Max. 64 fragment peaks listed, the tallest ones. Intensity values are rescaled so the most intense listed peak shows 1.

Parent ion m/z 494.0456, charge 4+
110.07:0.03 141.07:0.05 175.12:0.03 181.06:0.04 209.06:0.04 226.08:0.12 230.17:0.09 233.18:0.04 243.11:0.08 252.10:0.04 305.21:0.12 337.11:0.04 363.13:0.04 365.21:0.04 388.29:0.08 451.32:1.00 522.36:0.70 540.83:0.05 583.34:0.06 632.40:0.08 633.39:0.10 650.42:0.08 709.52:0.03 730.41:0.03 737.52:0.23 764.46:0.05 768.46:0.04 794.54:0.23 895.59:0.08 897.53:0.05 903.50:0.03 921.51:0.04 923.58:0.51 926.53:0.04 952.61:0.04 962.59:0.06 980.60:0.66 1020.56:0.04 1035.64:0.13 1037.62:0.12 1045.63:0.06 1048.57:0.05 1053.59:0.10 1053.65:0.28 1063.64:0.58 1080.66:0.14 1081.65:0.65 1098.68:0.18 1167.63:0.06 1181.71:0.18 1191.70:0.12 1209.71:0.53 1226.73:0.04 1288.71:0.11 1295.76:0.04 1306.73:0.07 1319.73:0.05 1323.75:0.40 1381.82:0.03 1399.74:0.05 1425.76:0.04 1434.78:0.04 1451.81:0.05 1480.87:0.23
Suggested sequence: [TMTpro]-K[TMTpro]GEGTQNQAK[TMTpro] [near certain]
Modifications: a TMTpro tag on the N-terminus, a TMTpro tag on K1 and a TMTpro tag on K10
Elemental formula: C66[13C]21H148N18[15N]6O26
Monoisotopic mass: 1972.1523 Da
Backbone bonds with an ion: 9 of 9
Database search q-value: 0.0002
Protein: Ribosome-binding protein 1 (Rrbp1, F1M853)
Protein positions: 260-269
Protein's organism: Rattus norvegicus
What each peak is:
243.11 → internal-QN
305.21 → whole tag
451.32 → y1
522.36 → y2
632.40 → y3-H2O
633.39 → y3-NH3
650.42 → y3
709.52 → a1
737.52 → b1
764.46 → y4
794.54 → b2
895.59 → a3
923.58 → b3
952.61 → a4
962.59 → b4-H2O
980.60 → b4
1053.65 → a5
1063.64 → b5-H2O
1081.65 → b5
1181.71 → a6
1191.70 → b6-H2O
1209.71 → b6
1295.76 → a7
1306.73 → b7-NH3
1323.75 → b7
1434.78 → b8-NH3
1451.81 → b8

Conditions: Sampled organism(s): Rattus norvegicus. Recorded for this sample: material: hippocampus; time: young adult (8 weeks old at start); tmt mix: ethanol gavage and water gavage rats; fraction: 8. The protease here was trypsin. Mass spectrometer: Q Exactive HF.